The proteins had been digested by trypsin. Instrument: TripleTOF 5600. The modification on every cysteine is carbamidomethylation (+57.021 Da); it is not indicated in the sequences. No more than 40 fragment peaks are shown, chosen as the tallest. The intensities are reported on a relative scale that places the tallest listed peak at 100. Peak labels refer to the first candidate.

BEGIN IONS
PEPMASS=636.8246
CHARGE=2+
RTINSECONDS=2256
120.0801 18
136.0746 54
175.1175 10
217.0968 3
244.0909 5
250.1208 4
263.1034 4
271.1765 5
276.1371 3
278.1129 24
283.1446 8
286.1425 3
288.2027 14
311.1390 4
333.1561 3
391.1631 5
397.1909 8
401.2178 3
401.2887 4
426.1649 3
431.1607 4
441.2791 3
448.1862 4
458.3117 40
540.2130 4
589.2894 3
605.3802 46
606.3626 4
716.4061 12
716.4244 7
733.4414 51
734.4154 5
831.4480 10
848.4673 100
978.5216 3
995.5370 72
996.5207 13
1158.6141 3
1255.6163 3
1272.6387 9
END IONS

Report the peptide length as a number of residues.
Number of residues: 11.

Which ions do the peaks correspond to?
ion	m/z
y1 +R	175.1175
y2 +I	288.2027
y3 +I	401.2887
y4 +G	458.3117
y5 +F	605.3802
y6 +Q	733.4414
y7 +D	848.4673
y8 +F	995.5370
y9 +Y	1158.6141
b3 +GGY	278.1129
b5 +FD	540.2130
y2-17	271.1765
y4-17	441.2791
y6-17	716.4061
y7-17	831.4480
y8-17	978.5216
a3	250.1208
parent	1272.6387
int. FD	263.1034
int. QF	276.1371
int. YF-28	283.1446
int. YF	311.1390
int. QFG	333.1561
int. FDQ	391.1631
int. YFD	426.1649
int. DQFG	448.1862
immonium F	120.0801
immonium Y	136.0746

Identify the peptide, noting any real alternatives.
GGYFDQFGIIR, almost certain